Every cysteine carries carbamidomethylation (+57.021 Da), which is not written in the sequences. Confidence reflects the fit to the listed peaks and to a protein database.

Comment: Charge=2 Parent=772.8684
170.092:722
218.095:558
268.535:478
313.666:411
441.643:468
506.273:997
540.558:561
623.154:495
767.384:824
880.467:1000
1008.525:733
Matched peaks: [(506.273, "y4"), (767.384, "y6 +FN"), (880.467, "y7 +I"), (1008.525, "y8 +Q"), (218.095, "a2")]
Peptide candidates:
1) NMYQQIFNPSFR (0.90)
Precursor mass error: -1.3 ppm
Matched intensity: 57%
Cleavages seen: 4 of 11
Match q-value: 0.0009
Measured neutral mass: 1543.722 Da

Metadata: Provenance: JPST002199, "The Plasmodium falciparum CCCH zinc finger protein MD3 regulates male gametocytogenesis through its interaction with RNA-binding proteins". The sample: organism: Plasmodium falciparum. Digestion of the proteins employed trypsin. The method of fragmentation was HCD.